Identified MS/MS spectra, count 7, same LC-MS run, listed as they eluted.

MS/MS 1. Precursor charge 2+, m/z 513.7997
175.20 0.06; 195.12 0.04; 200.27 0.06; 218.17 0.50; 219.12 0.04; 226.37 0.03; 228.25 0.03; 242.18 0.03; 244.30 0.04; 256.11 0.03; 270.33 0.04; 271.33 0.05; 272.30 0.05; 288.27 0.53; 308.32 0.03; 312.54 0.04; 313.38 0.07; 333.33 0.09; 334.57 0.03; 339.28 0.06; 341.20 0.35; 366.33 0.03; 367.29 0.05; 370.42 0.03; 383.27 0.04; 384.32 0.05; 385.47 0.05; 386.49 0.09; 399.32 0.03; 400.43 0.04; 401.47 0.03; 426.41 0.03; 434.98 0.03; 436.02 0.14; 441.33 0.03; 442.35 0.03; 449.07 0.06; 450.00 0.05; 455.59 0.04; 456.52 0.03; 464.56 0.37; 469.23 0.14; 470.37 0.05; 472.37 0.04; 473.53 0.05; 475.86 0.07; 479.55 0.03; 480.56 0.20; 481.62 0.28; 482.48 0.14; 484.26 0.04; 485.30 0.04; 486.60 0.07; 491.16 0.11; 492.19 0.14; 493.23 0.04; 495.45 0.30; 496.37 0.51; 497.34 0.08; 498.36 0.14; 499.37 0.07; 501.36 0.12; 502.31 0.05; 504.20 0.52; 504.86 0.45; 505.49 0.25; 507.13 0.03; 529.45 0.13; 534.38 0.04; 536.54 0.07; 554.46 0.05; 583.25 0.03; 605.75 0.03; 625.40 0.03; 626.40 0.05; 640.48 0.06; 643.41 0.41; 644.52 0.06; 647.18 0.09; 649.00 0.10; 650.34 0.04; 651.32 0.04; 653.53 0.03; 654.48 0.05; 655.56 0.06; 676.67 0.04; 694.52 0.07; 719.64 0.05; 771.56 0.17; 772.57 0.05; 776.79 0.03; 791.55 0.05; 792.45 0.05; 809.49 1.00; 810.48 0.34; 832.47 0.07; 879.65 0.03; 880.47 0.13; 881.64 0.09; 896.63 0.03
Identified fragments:
| m/z | ion |
|---|---|
| 809.49 | b8 |
| 218.17 | y2 |
| 504.86 | parent-H2O^2 |
| 643.41 | y6 |
| 464.56 | y9^2 |
| 810.48 | b8 iso1 |
| 771.56 | y7 |
| 436.02 | y8^2 |
| 498.36 | b5 |
| 529.45 | y5 |
| 880.47 | b9 |
| 333.33 | y3 |
| 881.64 | b9 iso1 |
| 386.49 | y7^2 |
| 694.52 | b7 |
| 644.52 | y6 iso1 |
| 626.40 | y6-NH3 |
| 792.45 | b8-NH3 |
| 791.55 | b8-H2O |
| 367.29 | b4-NH3 |
| 384.32 | b4 |
| 772.57 | y7 iso1 |
| 625.40 | y6-H2O |
| 366.33 | b4-H2O |
| 228.25 | a3 |
Putative peptide: VGVKNPVDAK
Confidence: near certain, 99%
Error: -2.0 ppm

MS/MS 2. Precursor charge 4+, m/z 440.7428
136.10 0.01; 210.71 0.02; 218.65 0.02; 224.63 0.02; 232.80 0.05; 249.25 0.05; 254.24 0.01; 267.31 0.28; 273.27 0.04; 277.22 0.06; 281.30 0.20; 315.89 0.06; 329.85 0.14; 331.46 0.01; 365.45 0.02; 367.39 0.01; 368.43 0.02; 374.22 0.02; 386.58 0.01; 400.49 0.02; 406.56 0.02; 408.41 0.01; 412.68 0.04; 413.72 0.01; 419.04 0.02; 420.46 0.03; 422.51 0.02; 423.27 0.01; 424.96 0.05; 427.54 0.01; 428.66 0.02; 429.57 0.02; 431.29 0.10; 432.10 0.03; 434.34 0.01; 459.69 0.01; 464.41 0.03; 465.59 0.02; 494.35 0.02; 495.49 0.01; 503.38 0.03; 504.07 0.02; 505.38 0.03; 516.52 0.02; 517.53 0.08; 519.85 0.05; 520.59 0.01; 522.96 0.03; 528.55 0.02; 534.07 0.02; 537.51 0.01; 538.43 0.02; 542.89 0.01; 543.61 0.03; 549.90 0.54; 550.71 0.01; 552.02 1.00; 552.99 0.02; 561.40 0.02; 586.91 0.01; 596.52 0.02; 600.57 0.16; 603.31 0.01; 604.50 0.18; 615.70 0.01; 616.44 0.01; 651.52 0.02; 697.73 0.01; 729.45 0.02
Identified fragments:
| m/z | ion |
|---|---|
| 552.02 | y9^2 |
| 549.90 | y14^3 |
| 281.30 | b5^2 |
| 600.57 | y10^2 |
| 329.85 | b6^2 |
| 232.80 | b4^2 |
| 464.41 | b4 |
| 516.52 | b9^2 |
Putative peptide: LPRPPPPEM(ox)PESLKR
Confidence: near certain, 99%
Error: -1.7 ppm

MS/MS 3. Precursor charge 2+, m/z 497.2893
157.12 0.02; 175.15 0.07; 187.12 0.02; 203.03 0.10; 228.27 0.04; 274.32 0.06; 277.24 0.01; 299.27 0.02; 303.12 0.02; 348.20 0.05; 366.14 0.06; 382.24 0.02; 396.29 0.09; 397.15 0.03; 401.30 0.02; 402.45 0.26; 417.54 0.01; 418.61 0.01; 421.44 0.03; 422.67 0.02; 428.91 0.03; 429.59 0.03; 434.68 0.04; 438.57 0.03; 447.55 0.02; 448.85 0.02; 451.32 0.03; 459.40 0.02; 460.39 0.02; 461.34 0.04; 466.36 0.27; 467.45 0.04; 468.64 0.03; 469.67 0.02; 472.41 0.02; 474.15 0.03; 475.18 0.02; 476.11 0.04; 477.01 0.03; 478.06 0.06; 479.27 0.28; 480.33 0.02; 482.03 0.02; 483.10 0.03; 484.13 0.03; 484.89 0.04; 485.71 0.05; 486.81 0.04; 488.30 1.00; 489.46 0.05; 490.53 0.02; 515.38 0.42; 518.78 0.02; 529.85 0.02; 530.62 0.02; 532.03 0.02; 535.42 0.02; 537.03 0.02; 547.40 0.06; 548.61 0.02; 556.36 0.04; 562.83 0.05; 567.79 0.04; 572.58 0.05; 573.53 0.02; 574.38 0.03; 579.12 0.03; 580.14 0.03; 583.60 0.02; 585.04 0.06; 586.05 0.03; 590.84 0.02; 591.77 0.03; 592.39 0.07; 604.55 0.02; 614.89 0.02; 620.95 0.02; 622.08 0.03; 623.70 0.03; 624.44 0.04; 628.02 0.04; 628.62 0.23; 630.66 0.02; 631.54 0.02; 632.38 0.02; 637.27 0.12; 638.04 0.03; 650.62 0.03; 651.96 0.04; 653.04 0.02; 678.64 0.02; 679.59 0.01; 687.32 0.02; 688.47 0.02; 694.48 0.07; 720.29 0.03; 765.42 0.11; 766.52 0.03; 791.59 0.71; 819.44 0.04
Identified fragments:
| m/z | ion |
|---|---|
| 488.30 | parent-H2O^2 |
| 791.59 | y6 |
| 515.38 | y4 |
| 479.27 | b4 |
| 402.45 | y3 |
| 628.62 | y5 |
| 203.03 | b2 |
| 396.29 | y6^2 |
| 592.39 | b5 |
| 366.14 | b3 |
| 274.32 | y2 |
| 348.20 | b3-H2O |
| 819.44 | b7 |
| 461.34 | b4-H2O |
| 574.38 | b5-H2O |
| 480.33 | b4 iso1 |
Putative peptide: TTYLIQVR
Confidence: near certain, 99%
Error: -1.4 ppm

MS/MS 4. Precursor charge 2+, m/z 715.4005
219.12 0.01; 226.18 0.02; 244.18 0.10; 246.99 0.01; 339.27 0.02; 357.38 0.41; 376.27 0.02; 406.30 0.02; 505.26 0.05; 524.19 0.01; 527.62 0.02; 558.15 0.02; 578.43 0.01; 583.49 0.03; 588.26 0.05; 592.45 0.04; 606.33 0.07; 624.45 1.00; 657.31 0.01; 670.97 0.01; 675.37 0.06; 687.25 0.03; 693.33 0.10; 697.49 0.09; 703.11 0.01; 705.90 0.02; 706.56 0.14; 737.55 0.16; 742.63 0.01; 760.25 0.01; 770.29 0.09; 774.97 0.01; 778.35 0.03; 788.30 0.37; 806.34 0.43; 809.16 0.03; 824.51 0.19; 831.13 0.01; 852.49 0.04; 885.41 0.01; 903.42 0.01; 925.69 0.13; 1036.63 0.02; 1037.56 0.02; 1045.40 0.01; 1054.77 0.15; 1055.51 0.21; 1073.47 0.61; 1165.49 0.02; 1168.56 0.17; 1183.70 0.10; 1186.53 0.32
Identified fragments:
| m/z | ion |
|---|---|
| 624.45 | y6 |
| 1073.47 | b10 |
| 806.34 | b7 |
| 357.38 | y3 |
| 1186.53 | b11 |
| 1055.51 | b10-H2O |
| 824.51 | y8 |
| 1168.56 | b11-H2O |
| 737.55 | y7 |
| 1054.77 | y10 |
| 706.56 | parent-H2O^2 |
| 925.69 | y9 |
| 693.33 | b6 |
| 1183.70 | y11 |
| 244.18 | y2 |
| 606.33 | b5 |
| 675.37 | b6-H2O |
| 588.26 | b5-H2O |
| 505.26 | b4 |
| 592.45 | y11^2 |
| 583.49 | y11-H2O^2 |
| 778.35 | a7 |
| 1036.63 | y10-H2O |
Putative peptide: VFEETSLPGILPK
Confidence: near certain, 99%
Error: +0.0 ppm
Taxon: Magallana gigas

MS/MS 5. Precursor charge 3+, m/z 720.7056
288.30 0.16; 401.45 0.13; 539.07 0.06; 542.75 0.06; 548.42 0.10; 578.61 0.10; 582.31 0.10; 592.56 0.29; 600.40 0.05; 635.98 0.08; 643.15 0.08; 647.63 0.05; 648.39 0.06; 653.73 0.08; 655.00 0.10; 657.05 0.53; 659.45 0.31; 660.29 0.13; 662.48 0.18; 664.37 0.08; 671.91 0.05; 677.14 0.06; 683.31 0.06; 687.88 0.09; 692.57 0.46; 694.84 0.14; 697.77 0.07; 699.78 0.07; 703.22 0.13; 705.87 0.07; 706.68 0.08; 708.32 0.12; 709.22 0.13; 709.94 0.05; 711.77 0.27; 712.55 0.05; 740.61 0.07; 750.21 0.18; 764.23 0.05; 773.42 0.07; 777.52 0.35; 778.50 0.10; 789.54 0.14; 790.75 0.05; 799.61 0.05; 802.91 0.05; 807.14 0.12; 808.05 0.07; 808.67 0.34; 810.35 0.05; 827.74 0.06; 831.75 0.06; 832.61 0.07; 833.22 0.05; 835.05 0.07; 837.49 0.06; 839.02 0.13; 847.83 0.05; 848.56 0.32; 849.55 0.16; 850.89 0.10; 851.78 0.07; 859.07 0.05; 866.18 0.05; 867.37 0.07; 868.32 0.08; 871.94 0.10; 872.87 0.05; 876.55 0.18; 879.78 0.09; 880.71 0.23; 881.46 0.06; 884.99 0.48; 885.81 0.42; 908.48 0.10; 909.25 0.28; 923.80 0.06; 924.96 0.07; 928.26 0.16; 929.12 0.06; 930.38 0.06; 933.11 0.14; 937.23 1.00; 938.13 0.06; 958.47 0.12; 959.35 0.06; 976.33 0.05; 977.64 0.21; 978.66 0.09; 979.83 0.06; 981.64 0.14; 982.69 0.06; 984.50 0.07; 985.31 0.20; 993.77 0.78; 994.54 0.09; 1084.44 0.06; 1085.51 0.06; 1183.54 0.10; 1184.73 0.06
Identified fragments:
| m/z | ion |
|---|---|
| 937.23 | b17^2 |
| 993.77 | b18^2 |
| 657.05 | b12^2 |
| 692.57 | b13^2 |
| 777.52 | y6 |
| 808.67 | y14-H2O^2 |
| 848.56 | y7 |
| 659.45 | y17^3 |
| 592.56 | b11^2 |
| 880.71 | b16^2 |
| 977.64 | y8 |
| 662.48 | y5 |
| 750.21 | b14^2 |
| 849.55 | y7 iso1 |
| 288.30 | y2 |
| 928.26 | b17-H2O^2 |
| 401.45 | y3 |
| 807.14 | b15^2 |
| 548.42 | y4 |
| 778.50 | y6 iso1 |
| 978.66 | y8 iso1 |
| 868.32 | y15^2 |
Putative peptide: IAQITGHTFDVEADNFLLR
Confidence: near certain, 99%
Error: -2.8 ppm

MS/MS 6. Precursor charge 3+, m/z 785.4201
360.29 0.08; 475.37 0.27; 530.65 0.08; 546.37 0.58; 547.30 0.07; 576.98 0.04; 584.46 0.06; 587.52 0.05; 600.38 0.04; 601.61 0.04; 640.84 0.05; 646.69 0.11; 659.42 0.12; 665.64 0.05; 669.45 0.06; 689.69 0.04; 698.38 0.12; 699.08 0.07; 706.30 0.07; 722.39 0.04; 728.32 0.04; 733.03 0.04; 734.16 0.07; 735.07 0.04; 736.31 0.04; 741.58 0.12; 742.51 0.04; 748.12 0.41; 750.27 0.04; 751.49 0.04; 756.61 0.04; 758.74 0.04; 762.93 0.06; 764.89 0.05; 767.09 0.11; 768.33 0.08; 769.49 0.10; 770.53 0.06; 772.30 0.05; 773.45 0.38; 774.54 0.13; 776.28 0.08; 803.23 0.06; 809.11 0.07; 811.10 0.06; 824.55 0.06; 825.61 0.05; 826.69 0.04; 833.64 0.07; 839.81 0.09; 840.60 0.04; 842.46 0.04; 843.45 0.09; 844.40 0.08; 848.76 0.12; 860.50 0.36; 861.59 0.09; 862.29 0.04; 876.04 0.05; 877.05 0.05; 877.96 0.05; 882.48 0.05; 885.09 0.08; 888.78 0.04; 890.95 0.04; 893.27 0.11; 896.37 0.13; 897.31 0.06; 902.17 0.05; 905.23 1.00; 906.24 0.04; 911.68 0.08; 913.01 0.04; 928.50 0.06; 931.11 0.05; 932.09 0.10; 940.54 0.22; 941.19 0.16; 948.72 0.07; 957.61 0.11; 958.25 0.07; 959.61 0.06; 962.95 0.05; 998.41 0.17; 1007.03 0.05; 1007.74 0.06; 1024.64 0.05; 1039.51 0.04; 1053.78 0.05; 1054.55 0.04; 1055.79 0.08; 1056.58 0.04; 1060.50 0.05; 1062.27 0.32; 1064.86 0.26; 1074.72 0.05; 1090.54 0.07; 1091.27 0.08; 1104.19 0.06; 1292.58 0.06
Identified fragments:
| m/z | ion |
|---|---|
| 905.23 | b16^2 |
| 546.37 | y5 |
| 748.12 | b13^2 or y20^3 |
| 773.45 | y7 |
| 860.50 | y8 |
| 1062.27 | b19^2 |
| 475.37 | y4 |
| 1064.86 | y19^2 |
| 940.54 | b17^2 |
| 998.41 | b18^2 or y18-H2O^2 |
| 774.54 | y7 iso1 |
| 698.38 | b12^2 |
| 659.42 | y6 |
| 848.76 | b15^2 |
| 957.61 | y17^2 |
| 893.27 | y16^2 |
| 861.59 | y8 iso1 |
| 843.45 | y8-NH3 or y15^2 |
| 360.29 | y3 |
| 911.68 | b8 |
| 547.30 | y5 iso1 |
| 669.45 | b6 |
| 959.61 | y9 |
| 1024.64 | b9 |
| 722.39 | y13^2 |
| 842.46 | y8-H2O |
Putative peptide: ILDVEVNKLQQDVSNIADQGR
Confidence: very likely, 90%
Error: +6.2 ppm

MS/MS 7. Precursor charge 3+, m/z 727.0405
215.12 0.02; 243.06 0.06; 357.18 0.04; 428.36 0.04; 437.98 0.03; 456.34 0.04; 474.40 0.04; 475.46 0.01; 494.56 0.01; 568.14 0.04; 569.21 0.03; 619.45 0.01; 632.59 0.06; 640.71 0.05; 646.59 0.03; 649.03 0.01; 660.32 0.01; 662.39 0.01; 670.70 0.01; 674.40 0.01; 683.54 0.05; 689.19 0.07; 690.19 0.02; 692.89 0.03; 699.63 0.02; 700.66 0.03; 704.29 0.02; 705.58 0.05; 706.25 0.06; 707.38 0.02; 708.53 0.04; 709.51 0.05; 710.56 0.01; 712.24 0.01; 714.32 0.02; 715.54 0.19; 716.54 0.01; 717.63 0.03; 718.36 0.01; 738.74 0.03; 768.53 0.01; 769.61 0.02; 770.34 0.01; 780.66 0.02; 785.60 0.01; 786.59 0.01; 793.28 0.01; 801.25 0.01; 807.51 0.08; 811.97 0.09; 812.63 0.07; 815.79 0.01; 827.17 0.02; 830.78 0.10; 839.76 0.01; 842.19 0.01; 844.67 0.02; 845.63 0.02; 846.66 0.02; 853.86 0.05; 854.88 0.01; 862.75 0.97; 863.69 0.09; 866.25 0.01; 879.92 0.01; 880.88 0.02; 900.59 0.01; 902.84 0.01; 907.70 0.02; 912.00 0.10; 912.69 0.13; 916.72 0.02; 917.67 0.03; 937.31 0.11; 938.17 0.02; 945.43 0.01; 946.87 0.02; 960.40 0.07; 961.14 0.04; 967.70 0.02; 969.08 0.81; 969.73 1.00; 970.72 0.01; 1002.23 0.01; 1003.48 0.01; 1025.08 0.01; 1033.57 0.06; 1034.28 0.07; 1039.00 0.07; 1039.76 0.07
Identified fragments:
| m/z | ion |
|---|---|
| 862.75 | y14^2 |
| 969.08 | y16^2 |
| 937.31 | b16-H2O^2 |
| 912.00 | y15^2 |
| 811.97 | y13^2 |
| 243.06 | b2 |
| 1033.57 | y17^2 |
| 632.59 | y10^2 |
| 474.40 | y4 |
| 357.18 | b3 |
| 215.12 | a2 |
| 475.46 | y4 iso1 |
Putative peptide: LENVTM(ox)VLEFLERDEGIR
Confidence: near certain, 99%
Error: +0.3 ppm

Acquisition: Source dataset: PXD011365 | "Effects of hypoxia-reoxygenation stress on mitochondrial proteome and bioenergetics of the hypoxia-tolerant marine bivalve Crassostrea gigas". The sample was obtained from Magallana gigas. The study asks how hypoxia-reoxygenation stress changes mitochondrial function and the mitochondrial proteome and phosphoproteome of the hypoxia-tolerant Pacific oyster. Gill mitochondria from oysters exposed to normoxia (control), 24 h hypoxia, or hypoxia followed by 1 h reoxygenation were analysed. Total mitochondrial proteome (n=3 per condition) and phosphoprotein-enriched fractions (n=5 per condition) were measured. Sample details: material: gill mitochondria. The protease used was trypsin. The fragments were produced by CID. Fragments were measured at unit resolution, so match them within 0.5 m/z.